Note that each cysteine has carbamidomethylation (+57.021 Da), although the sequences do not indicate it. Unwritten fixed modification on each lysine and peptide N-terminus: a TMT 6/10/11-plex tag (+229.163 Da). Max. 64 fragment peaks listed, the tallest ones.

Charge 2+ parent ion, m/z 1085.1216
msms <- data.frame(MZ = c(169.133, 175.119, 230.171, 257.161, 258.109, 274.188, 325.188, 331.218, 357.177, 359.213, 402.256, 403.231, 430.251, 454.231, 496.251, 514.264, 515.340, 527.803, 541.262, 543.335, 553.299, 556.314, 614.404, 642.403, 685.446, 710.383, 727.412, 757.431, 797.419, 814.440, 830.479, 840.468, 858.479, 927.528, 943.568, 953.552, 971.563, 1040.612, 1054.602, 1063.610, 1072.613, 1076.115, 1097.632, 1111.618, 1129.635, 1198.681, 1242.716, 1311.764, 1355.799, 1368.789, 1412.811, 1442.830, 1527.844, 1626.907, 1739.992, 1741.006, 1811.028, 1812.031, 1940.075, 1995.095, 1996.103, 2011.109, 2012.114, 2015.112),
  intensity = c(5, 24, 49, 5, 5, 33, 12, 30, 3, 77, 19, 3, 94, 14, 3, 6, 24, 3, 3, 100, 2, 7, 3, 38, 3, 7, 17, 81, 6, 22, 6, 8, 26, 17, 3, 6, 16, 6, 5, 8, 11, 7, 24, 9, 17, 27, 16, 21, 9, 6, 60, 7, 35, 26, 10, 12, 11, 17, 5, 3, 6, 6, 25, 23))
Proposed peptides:
* EALVDTLTGILSPVQEVR	99%
PTMs: only the fixed ones | Elemental formula: C93[13C]4H166N23[15N]O31 | Error: +1.4 ppm | Explained intensity: 91% | Backbone bonds with an ion: 15 of 17 | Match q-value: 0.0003 | From protein: Importin-9 (IPO9, Q96P70) | Order taken from the database: P13-Q15
Annotation: y(1)+ at 175.119 | y(2)+ at 274.188 | y(3)+ at 403.231 | y(6)+ at 727.412 | y(7)+ at 814.440 | y(8)+ at 927.528 | y(9)+ at 1040.612 | y(10)+ at 1097.632 | y(11)+ at 1198.681 | y(12)+ at 1311.764 | y(13)+ at 1412.811 | y(14)+ at 1527.844 | y(15)+ at 1626.907 | y(16)+ at 1739.992 | y(17)+ at 1811.028 | b(1)+ at 359.213 | b(2)+ at 430.251 | b(3)+ at 543.335 | b(4)+ at 642.403 | b(5)+ at 757.431 | b(6)+ at 858.479 | b(7)+ at 971.563 | b(8)+ at 1072.613 | b(9)+ at 1129.635 | b(10)+ at 1242.716 | b(11)+ at 1355.799 | b(12)+ at 1442.830 | y(2)-NH3+ at 257.161 | y(4)-NH3+ at 514.264 | y(6)-NH3+ at 710.383 | y(7)-NH3+ at 797.419 | b(6)-H2O+ at 840.468 | b(7)-H2O+ at 953.552 | b(8)-H2O+ at 1054.602 | b(9)-H2O+ at 1111.618 | a(1)+ at 331.218 | a(2)+ at 402.256 | a(3)+ at 515.340 | a(4)+ at 614.404 | a(6)+ at 830.479 | a(7)+ at 943.568 | precursor-H2O++ at 1076.115 | int. QE at 258.109 | int. PVQ at 325.188 | int. VQE at 357.177 | int. PVQE at 454.231 | int. PVQEV at 553.299 | tag ion at 230.171 | y(16)+ isotope at 1741.006 | y(17)+ isotope at 1812.031

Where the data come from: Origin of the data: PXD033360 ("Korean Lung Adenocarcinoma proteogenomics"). The biological material was derived from Homo sapiens. Conditions of this sample: material: lung tissue; clinical group: never-smoker lung adenocarcinoma without EGFR or ALK alteration; extract: tryptic peptides, high-pH reversed-phase fraction, global proteome; fraction: 18. Enzyme: trypsin. Which instrument and fragmentation? Q Exactive and HCD.